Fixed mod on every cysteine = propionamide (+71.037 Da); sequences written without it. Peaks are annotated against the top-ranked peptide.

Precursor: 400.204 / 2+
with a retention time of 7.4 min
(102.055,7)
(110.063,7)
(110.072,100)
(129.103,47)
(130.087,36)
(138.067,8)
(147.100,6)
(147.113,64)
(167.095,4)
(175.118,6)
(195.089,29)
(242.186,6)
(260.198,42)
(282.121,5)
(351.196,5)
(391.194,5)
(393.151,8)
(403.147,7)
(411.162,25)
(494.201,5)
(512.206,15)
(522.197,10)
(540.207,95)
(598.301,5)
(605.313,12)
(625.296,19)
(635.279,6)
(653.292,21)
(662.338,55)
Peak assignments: 147.113 [y(1) +K] | 260.198 [y(2) +L] | 605.313 [y(5) +SEE] | 662.338 [y(6) +G] | 195.089 [b(2) +HG] | 282.121 [b(3) +S] | 411.162 [b(4) +E] | 540.207 [b(5) +E] | 653.292 [b(6) +L] | 129.103 [y(1)-H2O] | 130.087 [y(1)-NH3] | 242.186 [y(2)-H2O] | 393.151 [b(4)-H2O] | 522.197 [b(5)-H2O] | 635.279 [b(6)-H2O] | 167.095 [a(2)] | 625.296 [a(6)] | 391.194 [parent-H2O^2] | 403.147 [internal GSEE] | 102.055 [Imm-E] | 110.072 [Imm-H]
Proposed peptide: HGSEELK (confidence 0.99)
Mods: none
Formula: C33H54N10O13
Calculated monoisotopic mass: 798.3872 Da
Matched intensity: 91%
Bond coverage: 6 of 6
Residues whose order the peaks leave open: none

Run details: The sample analysed here came from Desulfofundulus sp. TPOSR. Sample details: strain: TPOSR (DSM 110707); genome: GCF_011393055.1; material: cells; treatment: lactate (20 mM) as electron donor; time: mid-exponential phase. For digestion, trypsin was used. Fragmentation by HCD; spectra measured on Orbitrap Exploris 480.